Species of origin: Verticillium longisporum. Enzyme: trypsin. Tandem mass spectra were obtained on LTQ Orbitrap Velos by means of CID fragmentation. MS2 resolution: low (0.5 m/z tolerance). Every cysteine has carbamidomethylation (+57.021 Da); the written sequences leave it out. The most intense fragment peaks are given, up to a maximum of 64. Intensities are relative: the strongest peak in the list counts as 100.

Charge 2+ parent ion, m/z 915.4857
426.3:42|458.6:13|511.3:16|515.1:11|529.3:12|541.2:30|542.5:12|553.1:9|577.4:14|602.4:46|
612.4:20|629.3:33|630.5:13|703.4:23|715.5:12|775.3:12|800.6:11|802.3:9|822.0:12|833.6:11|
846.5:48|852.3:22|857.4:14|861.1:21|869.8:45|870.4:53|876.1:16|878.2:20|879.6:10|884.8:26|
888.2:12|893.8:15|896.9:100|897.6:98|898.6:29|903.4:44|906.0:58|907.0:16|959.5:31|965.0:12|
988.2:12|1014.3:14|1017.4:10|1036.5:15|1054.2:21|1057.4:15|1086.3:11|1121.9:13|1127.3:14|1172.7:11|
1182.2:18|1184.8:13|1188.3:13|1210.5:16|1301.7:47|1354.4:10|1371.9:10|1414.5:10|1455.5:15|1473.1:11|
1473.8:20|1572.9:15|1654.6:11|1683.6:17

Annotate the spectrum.
515.1 (y(5)), 602.4 (y(6) +S), 703.4 (y(7) +T), 1172.7 (y(11)), 1301.7 (y(12) +E), 1572.9 (y(15) +SAI), 529.3 (b(5)), 1473.8 (b(14)), 511.3 (b(5)-H2O), 1210.5 (b(11)-H2O), 906.0 (precursor-H2O++)

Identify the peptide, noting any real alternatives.
* WASAIEDLQLTSGTPLK	99%

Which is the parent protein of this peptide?
Amidase domain-containing protein (BN1708_009017, A0A0G4KEU3), residues 547 to 563 (not unique: other genes encoding it, 6).